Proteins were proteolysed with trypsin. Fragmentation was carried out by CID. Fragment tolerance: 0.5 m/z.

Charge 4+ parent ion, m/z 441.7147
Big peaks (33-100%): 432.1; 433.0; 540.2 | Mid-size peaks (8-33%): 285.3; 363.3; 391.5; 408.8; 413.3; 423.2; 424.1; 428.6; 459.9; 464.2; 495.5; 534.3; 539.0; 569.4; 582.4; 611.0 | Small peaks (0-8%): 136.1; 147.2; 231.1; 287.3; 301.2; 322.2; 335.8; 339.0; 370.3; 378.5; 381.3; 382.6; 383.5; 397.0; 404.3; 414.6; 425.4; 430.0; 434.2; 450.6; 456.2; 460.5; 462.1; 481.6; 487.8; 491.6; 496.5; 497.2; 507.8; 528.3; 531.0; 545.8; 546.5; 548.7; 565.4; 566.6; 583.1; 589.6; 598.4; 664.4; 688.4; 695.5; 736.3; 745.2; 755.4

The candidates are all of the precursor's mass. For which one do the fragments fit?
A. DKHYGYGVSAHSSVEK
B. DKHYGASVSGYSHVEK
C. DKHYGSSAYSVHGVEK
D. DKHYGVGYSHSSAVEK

The answer is C, DKHYGSSAYSVHGVEK. The b and y ions that match come to 15 for A, 16 for B, 24 for C and 15 for D.

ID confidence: confident, 99%
Peak assignments: 147.2 [y1], 432.1 [y4], 569.4 [y5], 285.3 [y5²⁺], 755.4 [y7], 459.9 [y8²⁺], 495.5 [y9²⁺], 539.0 [y10²⁺], 582.4 [y11²⁺], 611.0 [y12²⁺], 688.4 [b6], 424.1 [b8²⁺], 464.2 [b13³⁺], 363.3 [b3-H2O], 136.1 [imm. Y]